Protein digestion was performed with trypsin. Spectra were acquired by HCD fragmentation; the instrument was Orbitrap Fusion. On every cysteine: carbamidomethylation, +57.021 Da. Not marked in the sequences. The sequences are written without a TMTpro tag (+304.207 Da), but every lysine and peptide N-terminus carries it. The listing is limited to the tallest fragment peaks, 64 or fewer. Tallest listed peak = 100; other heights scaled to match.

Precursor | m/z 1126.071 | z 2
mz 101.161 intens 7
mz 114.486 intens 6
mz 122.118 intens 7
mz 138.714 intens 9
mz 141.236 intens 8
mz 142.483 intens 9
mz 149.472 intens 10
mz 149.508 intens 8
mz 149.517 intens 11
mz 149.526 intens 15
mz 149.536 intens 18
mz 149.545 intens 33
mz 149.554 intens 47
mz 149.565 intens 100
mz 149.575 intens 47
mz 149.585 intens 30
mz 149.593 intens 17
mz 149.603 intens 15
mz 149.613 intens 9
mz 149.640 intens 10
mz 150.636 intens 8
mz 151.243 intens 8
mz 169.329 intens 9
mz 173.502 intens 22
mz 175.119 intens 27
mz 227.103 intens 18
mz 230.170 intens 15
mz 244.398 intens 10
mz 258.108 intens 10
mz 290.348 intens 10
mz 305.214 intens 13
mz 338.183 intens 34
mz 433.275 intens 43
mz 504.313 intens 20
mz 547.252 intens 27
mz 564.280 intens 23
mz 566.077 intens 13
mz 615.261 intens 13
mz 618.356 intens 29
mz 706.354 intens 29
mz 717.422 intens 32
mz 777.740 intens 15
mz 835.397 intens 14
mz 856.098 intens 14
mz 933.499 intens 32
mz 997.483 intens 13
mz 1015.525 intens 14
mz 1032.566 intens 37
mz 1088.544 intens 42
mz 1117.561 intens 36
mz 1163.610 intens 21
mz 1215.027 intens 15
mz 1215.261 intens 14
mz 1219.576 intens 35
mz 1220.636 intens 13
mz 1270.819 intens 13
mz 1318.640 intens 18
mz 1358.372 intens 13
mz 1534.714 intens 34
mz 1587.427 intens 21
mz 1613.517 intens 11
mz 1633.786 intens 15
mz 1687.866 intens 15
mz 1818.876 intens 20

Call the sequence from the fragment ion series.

Precursor m/z = 1126.071, charge = 2+, neutral mass = 2250.127 Da.

Series: y; read from: C-terminus; start: water plus a proton (19.018):
y1 175.119: +156.101 = R
y2 338.183: +163.064 = Y
y4 564.280: +226.097 = perhaps E + P (order unknown)
y6 706.354: +142.074 = a gap consistent with A + A
y7 835.397: +129.043 = E
y? 1088.544: +253.147 = perhaps P + R (order unknown)
y? 1219.576: +131.032 = M
y? 1318.640: +99.064 = V
y? 1534.714: +216.074 = perhaps D + T, or E + S (order unknown)
y? 1633.786: +99.072 = V
y? 1818.876: +185.090 = perhaps A + N, or G + Q (order unknown)
The gap from the last y ion to the whole peptide (MH+) is 432.26, which corresponds to Q with the terminal +304.21

b ladder as read from the N-terminus, with a proton (1.007) as the base:
b1 433.275: +432.268 = Q with the terminal +304.21
b2 504.313: +71.038 = A
b3 618.356: +114.043 = N
b4 717.422: +99.066 = V
b6 933.499: +216.077 = perhaps D + T, or E + S (order unknown)
b7 1032.566: +99.067 = V
b8 1163.610: +131.044 = M
b9 1220.636: +57.026 = G
b? 1687.866: +467.230 = a stretch of undetermined residues

Given the precursor mass, the b ion at 1220.636 and the y ion at 835.397 break bonds that are 196.11 apart: perhaps P + V (order unknown)

Partial sequence: QANV[216.077]VMG[196.11]E[142.074][226.097]YR.

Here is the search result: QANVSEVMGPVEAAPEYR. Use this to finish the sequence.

SE weighs 216.075, for the gap of 216.077.
PV weighs 196.121, for the gap of 196.11.
AA weighs 142.074, for the gap of 142.074.
PE weighs 226.095, for the gap of 226.097.
The whole peptide comes to 2250.128 Da, against 2250.127 measured.

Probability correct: 99%
Annotated peaks: y1 at 175.12; internal PE at 227.10; tag ion at 305.21; y2 at 338.18; b1 at 433.28; b2 at 504.31; y4-NH3 at 547.25; y4 at 564.28; b3 at 618.36; y6 at 706.35; b4 at 717.42; y7 at 835.40; b6 at 933.50; b7 at 1032.57; y10 at 1088.54; p-NH3^2 at 1117.56; b8 at 1163.61; y11 at 1219.58; b9 at 1220.64; y12 at 1318.64; y14 at 1534.71; y15 at 1633.79; b14 at 1687.87; y17 at 1818.88